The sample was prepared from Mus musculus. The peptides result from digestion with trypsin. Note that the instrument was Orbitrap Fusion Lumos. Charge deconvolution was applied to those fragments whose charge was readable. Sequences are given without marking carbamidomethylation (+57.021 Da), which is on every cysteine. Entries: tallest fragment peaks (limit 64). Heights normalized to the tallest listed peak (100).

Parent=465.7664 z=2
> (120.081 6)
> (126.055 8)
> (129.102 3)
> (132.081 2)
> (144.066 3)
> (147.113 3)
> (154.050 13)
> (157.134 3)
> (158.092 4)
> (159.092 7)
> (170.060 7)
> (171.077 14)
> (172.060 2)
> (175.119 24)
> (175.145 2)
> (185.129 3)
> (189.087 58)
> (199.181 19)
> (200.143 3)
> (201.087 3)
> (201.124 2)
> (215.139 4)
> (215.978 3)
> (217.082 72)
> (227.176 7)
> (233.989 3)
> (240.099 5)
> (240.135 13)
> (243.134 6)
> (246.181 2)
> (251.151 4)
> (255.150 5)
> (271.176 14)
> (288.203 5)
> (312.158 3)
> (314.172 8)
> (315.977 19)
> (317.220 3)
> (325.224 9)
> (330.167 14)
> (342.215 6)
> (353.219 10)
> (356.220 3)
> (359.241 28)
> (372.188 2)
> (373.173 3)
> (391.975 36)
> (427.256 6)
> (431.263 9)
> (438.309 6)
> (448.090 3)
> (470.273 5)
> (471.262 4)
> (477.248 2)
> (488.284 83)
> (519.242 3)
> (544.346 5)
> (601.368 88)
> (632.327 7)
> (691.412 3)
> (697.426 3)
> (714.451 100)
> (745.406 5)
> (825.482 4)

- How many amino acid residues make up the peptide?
  The peptide has 8 residues.

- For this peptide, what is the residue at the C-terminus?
  Arginine (R)

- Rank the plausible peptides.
  SELIEAIR [high]

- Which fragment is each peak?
  175.119 → y1
288.203 → y2
359.241 → y3
488.284 → y4
601.368 → y5
714.451 → y6
217.082 → b2
330.167 → b3
158.092 → y1-NH3
271.176 → y2-NH3
342.215 → y3-NH3
470.273 → y4-H2O
471.262 → y4-NH3
697.426 → y6-NH3
825.482 → y7-H2O
312.158 → b3-H2O
189.087 → a2
157.134 → int. AI-CO
185.129 → int. AI
199.181 → int. LI-CO
201.087 → int. EA
215.139 → int. EL-CO
227.176 → int. LI
243.134 → int. EL
314.172 → int. IEA
356.220 → int. ELI
427.256 → int. LIEA

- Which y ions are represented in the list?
  y1, y2, y3, y4, y5 and y6.

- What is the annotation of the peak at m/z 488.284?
  Ion: y4. m/z: 488.284. Corresponds to the last 4 residues (EAIR), charge 1+.